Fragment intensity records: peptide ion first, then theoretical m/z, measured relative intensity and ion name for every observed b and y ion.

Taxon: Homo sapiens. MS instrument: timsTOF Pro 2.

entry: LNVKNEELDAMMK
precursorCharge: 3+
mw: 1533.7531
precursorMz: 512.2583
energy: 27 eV
productMz: [1307.6334,1208.5649,1080.4700,966.4271,837.3845,827.4258,711.3418,708.3419,698.3832,694.8311,654.3203,629.3108,604.7861,595.2578,569.3406,480.2309,409.1938,278.1533]
int: [500,369,569,254,385,362,1000,785,600,692,639,608,623,800,346,392,685,346]
ann: ["y11","y10","y9","y8","y7","b7","y12++","y6","b6","b12++","y11++","b11++","y10++","y5","b5","y4","y3","y2"]

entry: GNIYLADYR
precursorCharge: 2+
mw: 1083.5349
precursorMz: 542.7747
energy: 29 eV
productMz: [913.4778,800.3937,747.3672,637.3304,561.3031,524.2463,453.2092,448.2191,338.1823,285.1557]
int: [244,738,146,1000,113,185,258,218,327,189]
ann: ["y7","y6","b7","y5","b5","y4","y3","b4","y2","b3"]

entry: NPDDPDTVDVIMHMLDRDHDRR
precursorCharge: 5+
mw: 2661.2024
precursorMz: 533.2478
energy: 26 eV
productMz: [969.3796,755.2842,675.8258,654.2366,607.2964,541.7761,539.2096,442.1569]
int: [368,610,600,495,905,1000,769,663]
ann: ["b9","b7","y10++","b6","y9++","y8++","b5","b4"]

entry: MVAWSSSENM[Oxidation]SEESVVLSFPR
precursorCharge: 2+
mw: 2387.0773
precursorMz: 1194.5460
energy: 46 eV
productMz: [1396.6777,1249.6423,1033.5676,904.5251,878.3713,817.4930,718.4246,662.2966,619.3562,506.2722,488.2326,272.1717]
int: [102,426,352,722,231,315,454,213,426,1000,1000,629]
ann: ["y12","y11","y9","y8","b8","y7","y6","b6","y5","y4","b4","y2"]

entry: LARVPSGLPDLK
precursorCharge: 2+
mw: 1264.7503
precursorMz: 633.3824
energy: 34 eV
productMz: [1119.6521,1081.6365,1006.5680,925.5353,826.4669,794.4883,729.4141,681.4042,642.3821,624.3828,585.3607,472.2766,440.2980,375.2238,341.2296,260.1969]
int: [238,194,802,99,194,1000,206,151,194,456,159,516,345,405,341,381]
ann: ["b11","y10","b10","y9","y8","b8","y7","b7","y6","b6","y5","y4","b4","y3","b3","y2"]

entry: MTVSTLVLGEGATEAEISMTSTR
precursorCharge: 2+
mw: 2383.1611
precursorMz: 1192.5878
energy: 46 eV
productMz: [1460.7301,1353.6315,1296.6100,1225.5729,1159.6028,1124.5253,845.4801,795.4029,732.3961,682.3188,633.3276,595.2868,464.2463,363.1987]
int: [348,758,212,182,727,182,727,1000,485,636,379,364,879,727]
ann: ["b15","y13","y12","y11","b12","y10","b8","y7","b7","y6","b6","y5","y4","y3"]

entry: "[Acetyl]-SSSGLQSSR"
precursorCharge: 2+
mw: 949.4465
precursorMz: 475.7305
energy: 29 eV
productMz: [821.4112,734.3792,647.3471,590.3256,477.2416,474.2195]
int: [218,1000,685,352,546,495]
ann: ["y8","y7","y6","y5","y4","b5"]